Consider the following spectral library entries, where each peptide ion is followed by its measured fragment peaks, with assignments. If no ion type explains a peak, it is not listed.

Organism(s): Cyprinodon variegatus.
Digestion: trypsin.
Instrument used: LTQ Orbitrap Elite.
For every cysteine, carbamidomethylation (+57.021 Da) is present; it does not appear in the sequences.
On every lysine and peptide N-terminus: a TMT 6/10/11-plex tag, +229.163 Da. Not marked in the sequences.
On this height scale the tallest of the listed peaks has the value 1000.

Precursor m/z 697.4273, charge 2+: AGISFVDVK
```text
120.081: 61 immonium F
230.170: 1000 tag ion
258.145: 40 internal-GIS
273.213: 158 a_1+
301.207: 213 b_1+
330.233: 57 a_2+
358.229: 375 b_2+
376.275: 347 y_1+
443.318: 230 a_3+
471.313: 262 b_3+
475.344: 396 y_2+
530.351: 40 a_4+
558.345: 278 b_4+
590.371: 173 y_3+
677.417: 162 a_5+
687.405: 63 b_5-H2O+
689.442: 61 y_4+
705.413: 259 b_5+
776.486: 26 a_6+
804.481: 147 b_6+
836.503: 56 y_5+
919.508: 413 b_7+
923.539: 142 y_6+
1093.643: 56 y_8+
1393.842: 322 precursor+
```
Probability correct: 99%

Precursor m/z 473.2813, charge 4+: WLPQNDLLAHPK
```text
110.071: 555 immonium H
230.170: 1000 tag ion
237.168: 41 y_2++
322.188: 38 internal-LAH
343.161: 163 internal-NDL
358.137: 48 internal-QND
376.276: 449 y_1+
388.255: 278 a_1+
397.756: 36 y_5++
416.250: 851 b_1+
501.339: 176 a_2+
529.334: 999 b_2+
568.826: 45 y_8++
610.386: 251 y_3+
681.422: 109 y_4+
794.504: 36 y_5+
```
Probability correct: 99%

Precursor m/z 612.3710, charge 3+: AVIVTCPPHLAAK
```text
110.071: 367 immonium H
133.043: 335 immonium C(cam)
230.170: 1000 tag ion
301.208: 288 b_1+
376.276: 440 y_1+
400.276: 344 b_2+
447.314: 193 y_2+
513.359: 764 b_3+
518.350: 738 y_3+
631.432: 494 y_4+
695.466: 273 b_5-H2O+
713.476: 331 b_5+
768.491: 187 y_5+
845.508: 318 a_6+
873.507: 286 b_6+
```
Probability correct: 99%